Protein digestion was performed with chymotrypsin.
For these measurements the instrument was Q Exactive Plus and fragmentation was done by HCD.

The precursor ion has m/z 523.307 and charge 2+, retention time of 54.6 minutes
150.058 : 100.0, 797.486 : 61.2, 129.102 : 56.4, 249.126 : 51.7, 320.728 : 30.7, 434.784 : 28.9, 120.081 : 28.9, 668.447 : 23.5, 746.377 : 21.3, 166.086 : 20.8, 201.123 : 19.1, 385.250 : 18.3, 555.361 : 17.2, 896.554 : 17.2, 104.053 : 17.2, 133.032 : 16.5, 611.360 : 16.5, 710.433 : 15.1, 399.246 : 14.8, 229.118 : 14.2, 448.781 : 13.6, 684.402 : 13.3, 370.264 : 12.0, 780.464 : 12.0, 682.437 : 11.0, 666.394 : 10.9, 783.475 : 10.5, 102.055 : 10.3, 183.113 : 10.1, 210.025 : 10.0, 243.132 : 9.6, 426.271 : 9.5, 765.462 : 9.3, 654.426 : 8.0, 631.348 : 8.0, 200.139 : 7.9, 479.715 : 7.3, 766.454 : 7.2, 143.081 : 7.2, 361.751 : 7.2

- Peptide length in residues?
  9 residues in total.

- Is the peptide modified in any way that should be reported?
  No.

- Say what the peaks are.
  102.055: Imm-E, 104.053: Imm-M, 150.058: y1, 183.113: b2-NH3, 200.139: b2, 201.123: int. EV-CO, 229.118: int. EV, 243.132: int. IE, 249.126: y2, 399.246: b7^2, 448.781: b8^2, 555.361: b5, 668.447: b6, 780.464: b7-NH3, 797.486: b7, 896.554: b8

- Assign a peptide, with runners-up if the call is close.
  #1 KAKNLIEVM | 0.99

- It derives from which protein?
  Sorting and assembly machinery component 50 homolog (SAMM50, Q9Y512), residues 72 to 80.

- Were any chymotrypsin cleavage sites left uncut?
  The enzyme failed to cut after L5, giving a count of 1.

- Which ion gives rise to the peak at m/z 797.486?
  The peak at m/z 797.486 comes from b7, that is, the first 7 residues (KAKNLIE), charge 1+.